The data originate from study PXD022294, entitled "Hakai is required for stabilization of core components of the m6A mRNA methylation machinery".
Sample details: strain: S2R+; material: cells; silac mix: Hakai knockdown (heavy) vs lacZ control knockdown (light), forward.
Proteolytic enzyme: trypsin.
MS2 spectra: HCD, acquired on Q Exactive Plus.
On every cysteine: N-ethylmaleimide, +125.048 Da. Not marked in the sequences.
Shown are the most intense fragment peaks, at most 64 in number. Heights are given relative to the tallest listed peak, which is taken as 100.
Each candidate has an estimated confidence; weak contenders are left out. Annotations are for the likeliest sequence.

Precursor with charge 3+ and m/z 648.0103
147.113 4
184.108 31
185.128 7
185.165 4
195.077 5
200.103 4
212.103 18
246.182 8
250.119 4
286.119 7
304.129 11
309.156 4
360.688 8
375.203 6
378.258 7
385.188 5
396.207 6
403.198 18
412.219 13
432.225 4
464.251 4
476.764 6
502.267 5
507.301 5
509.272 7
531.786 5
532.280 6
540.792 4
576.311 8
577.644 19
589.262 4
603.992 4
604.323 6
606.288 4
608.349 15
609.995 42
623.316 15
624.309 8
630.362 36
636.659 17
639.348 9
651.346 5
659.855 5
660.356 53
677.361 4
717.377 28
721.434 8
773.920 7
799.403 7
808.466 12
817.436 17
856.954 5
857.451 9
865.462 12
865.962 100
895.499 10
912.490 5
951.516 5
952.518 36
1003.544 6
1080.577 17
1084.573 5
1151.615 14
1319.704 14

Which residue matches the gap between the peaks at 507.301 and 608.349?
The difference is 101.048, which corresponds to threonine (T), residue mass 101.048.

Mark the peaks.
185.128,y1
378.258,y3
507.301,y4
608.349,y5
721.434,y6
808.466,y7
895.499,y8
952.518,y9
476.764,y9²⁺
1080.577,y10
540.792,y10²⁺
1151.615,y11
576.311,y11²⁺
1319.704,y13
660.356,y13²⁺
717.377,y14²⁺
773.920,y15²⁺
817.436,y16²⁺
865.962,y17²⁺
577.644,y17³⁺
609.995,y18³⁺
212.103,b2
309.156,b3
509.272,b5
623.316,b6
531.786,y10-H2O²⁺
532.280,y10-NH3²⁺
651.346,y13-H2O²⁺
856.954,y17-H2O²⁺
857.451,y17-NH3²⁺
195.077,b2-NH3
606.288,b6-NH3
184.108,a2
200.103,int AQ
412.219,int PSLN

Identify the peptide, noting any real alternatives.
NPPSLNPAAQGSSLTEGK[+8.0142]R[+10.0083] (confidence 99%)